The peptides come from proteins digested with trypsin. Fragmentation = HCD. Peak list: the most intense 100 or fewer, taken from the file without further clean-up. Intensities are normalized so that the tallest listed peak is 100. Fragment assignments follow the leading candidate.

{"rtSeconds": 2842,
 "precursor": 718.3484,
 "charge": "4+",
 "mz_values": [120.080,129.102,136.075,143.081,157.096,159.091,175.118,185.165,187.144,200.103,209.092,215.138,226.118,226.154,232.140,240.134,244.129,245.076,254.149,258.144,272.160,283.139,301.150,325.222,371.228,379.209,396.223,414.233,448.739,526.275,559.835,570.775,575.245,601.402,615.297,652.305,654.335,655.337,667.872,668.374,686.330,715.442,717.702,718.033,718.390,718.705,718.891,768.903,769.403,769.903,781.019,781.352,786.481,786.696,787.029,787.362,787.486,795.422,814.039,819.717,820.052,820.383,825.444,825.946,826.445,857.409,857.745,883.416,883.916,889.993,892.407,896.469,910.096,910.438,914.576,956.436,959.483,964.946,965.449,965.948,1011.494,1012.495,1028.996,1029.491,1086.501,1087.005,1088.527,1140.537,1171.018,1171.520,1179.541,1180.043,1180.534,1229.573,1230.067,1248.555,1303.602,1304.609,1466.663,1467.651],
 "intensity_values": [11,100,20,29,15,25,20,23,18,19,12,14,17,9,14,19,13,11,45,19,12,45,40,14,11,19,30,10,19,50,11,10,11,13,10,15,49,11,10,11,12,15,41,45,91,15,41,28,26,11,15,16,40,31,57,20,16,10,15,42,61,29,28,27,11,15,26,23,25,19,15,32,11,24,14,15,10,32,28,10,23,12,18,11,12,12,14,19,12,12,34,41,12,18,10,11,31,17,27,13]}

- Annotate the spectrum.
  y1 +R at 175.118; y2 +G at 232.140; y3 +F at 379.209; y4 +F at 526.275; y5 +Q at 654.335; y7 +NK at 896.469; y7 2+ at 448.739; y8 +D at 1011.494; y9 +E at 1140.537; y9 2+ at 570.775; y10 +Y at 1303.602; y10 2+ at 652.305; y11 +Y at 1466.663; y14 2+ +GNK at 883.416; y15 2+ +Y at 964.946; y16 2+ +K at 1028.996; y16 3+ at 686.330; y17 2+ +D at 1086.501; y19 2+ +GE at 1179.541; y19 3+ at 786.696; y20 3+ +V at 819.717; y21 3+ +L at 857.409; y23 3+ +GT at 910.096; b1 +[+43.0058]-V at 143.081; b2 +G at 200.103; b3 +T at 301.150; b4 +L at 414.233; y15-NH3 2+ at 956.436; y19-NH3 2+ at 1171.018; b3-H2O at 283.139; b4-H2O at 396.223; b10-NH3 at 1088.527; int VG-CO at 129.102; int VG at 157.096; int TL-CO at 187.144; int TL at 215.138; int DK at 244.129; int ED at 245.076; int GTL-H2O at 254.149; int GTL at 272.160; int GTLV at 371.228; F immonium at 120.080; Y immonium at 136.075; y5 iso1 at 655.337; y19 3+ iso1 at 787.029; y19 3+ iso2 at 787.362; y20 3+ iso1 at 820.052; y20 3+ iso2 at 820.383; y21 3+ iso1 at 857.745; y14 2+ iso1 at 883.916; y23 3+ iso1 at 910.438; y15 2+ iso1 at 965.449; y15 2+ iso2 at 965.948; y8 iso1 at 1012.495; y16 2+ iso1 at 1029.491; y17 2+ iso1 at 1087.005; y19-NH3 2+ iso1 at 1171.520; y19 2+ iso1 at 1180.043; y10 iso1 at 1304.609

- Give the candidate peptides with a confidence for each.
    [+43.0058]-VGTLVGEDKYGNKYYEDNKQFFGR | confident

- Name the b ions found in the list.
  b1, b2, b3 and b4.

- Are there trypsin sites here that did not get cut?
  Yes; the enzyme missed 3, after K9, K13 and K19.

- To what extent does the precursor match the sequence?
  The mass error is -0.9 ppm, as the calculated m/z is 718.3491.